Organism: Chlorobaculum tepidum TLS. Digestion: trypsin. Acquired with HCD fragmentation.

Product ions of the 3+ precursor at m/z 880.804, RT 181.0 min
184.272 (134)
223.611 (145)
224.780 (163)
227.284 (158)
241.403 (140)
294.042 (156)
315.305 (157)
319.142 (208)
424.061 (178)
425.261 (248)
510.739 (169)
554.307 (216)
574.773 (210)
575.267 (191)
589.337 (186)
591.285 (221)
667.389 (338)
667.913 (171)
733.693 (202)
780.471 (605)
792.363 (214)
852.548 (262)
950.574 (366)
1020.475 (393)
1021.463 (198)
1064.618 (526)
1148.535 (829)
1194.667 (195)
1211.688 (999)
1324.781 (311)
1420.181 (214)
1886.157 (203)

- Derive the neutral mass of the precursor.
  Neutral mass: 2639.390 Da; formula: (m/z − 1.00728) × 3.

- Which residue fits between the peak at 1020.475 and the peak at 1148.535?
  For a gap of 128.060, the match is glutamine (Q), with residue mass 128.059.

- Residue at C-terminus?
  That is arginine (R).

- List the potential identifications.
  PDAGHLSNLDQPAIFNGILLEHLR
Conf.: confident, 99%

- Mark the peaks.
  1211.688 is y10 | 1148.535 is b11 | 780.471 is y6 | 1064.618 is y9 | 1020.475 is b10 | 950.574 is y8 | 667.389 is y5 | 1324.781 is y11 | 425.261 is y3 | 591.285 is b6 | 554.307 is y4 | 792.363 is b8 | 574.773 is b11++ | 319.142 is FNG internal | 1194.667 is y10-NH3 | 510.739 is b10++